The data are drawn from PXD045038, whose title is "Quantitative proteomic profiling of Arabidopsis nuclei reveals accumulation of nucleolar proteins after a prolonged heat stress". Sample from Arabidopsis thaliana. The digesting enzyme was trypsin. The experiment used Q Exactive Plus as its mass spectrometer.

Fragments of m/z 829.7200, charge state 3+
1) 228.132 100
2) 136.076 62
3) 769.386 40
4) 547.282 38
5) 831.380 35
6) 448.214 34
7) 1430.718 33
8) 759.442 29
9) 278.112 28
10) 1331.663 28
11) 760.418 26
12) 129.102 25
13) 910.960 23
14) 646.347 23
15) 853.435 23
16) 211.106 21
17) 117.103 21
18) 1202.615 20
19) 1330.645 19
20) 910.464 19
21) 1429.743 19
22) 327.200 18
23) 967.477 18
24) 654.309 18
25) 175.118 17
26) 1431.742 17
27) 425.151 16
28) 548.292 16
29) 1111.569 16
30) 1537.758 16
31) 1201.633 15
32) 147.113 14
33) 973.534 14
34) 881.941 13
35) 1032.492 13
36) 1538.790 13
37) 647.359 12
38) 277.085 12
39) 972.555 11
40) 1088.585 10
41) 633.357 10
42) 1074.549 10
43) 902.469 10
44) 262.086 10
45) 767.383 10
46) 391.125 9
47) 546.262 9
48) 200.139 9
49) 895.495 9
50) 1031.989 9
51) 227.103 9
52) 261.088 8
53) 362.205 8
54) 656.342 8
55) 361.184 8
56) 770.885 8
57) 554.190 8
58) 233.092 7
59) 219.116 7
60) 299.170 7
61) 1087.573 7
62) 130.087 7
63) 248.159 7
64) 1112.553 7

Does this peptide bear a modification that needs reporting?
Yes. Modification list: oxidation on M3.

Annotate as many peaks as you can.
147.113 (y1 +K), 248.159 (y2 +T), 362.205 (y3 +N), 654.309 (y5 +YE), 767.383 (y6 +I), 895.495 (y7 +K), 1111.569 (y9 +TD), 656.342 (y11++ +SI), 1537.758 (y13 +PE), 769.386 (y13++), 853.435 (y15++ +PA), 881.941 (y16++ +G), 910.464 (y17++ +G), 967.477 (y18++ +N), 1031.989 (y19++ +E), 278.112 (b2 +YN), 425.151 (b3 +M(+15.99)), 554.190 (b4 +E), 129.102 (y1-H2O), 130.087 (y1-NH3), 547.282 (y9-H2O++), 261.088 (b2-NH3), 391.125 (internal-NM(+15.99)E), 136.076 (immonium Y), 910.960 (y17++ M+1), 1032.492 (y19++ M+1)

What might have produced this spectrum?
YNM(+15.99)ENGGPAPESITDKIYENTK
Conf.: confident
Apparently also in the isolation window: VQVENDNVLVVSGER/2 at m/z 828.93, with 175.118 (y1), 228.132 (b2), 327.200 (b3), 361.184 (y3), 448.214 (y4), 646.347 (y6), 1087.573 (y10)